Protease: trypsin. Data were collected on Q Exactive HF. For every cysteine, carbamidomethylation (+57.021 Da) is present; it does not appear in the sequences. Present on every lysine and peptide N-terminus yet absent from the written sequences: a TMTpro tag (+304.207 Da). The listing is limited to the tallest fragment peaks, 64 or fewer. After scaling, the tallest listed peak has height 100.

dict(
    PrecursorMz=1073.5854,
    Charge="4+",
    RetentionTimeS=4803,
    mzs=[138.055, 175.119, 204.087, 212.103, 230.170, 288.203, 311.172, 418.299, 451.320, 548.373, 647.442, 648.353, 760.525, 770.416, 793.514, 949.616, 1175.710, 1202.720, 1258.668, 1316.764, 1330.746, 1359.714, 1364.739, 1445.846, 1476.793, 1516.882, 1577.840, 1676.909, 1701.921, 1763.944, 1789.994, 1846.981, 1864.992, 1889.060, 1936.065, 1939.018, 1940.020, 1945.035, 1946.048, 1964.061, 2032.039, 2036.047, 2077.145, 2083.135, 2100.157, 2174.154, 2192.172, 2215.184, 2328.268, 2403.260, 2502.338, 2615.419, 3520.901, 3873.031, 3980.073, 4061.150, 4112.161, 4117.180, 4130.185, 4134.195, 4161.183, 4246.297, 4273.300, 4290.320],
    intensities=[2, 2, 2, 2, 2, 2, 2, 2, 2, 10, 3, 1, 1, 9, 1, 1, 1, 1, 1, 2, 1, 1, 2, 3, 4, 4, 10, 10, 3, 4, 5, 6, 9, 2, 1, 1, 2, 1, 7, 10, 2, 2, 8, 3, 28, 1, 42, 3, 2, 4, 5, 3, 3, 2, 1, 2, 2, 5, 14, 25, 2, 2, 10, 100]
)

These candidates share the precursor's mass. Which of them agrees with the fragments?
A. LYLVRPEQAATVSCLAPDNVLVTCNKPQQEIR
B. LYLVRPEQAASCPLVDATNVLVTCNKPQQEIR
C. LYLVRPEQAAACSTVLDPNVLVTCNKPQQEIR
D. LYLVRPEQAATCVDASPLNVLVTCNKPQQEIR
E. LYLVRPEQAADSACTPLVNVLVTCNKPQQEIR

C, namely LYLVRPEQAAACSTVLDPNVLVTCNKPQQEIR.

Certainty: secure, 99%
Annotation: y1 = 175.119; int(PN) = 212.103; y2 = 288.203; int(PNV) = 311.172; b1 = 418.299; y6 = 770.416; b4 = 793.514; b5 = 949.616; b7 = 1175.710; y7 = 1202.720; y8 = 1316.764; b10 = 1445.846; y9 = 1476.793; b11 = 1516.882; y10 = 1577.840; b12 = 1676.909; b13 = 1763.944; y12 = 1789.994; b14-H2O = 1846.981; b14 = 1864.992; y13 = 1889.060; a15 = 1936.065; b15-H2O = 1946.048; b15 = 1964.061; b16 = 2077.145; y15-NH3 = 2083.135; y15 = 2100.157; b17-H2O = 2174.154; b17 = 2192.172; y16 = 2215.184; y17 = 2328.268; b19 = 2403.260; b20 = 2502.338; b21 = 2615.419; b31 = 4117.180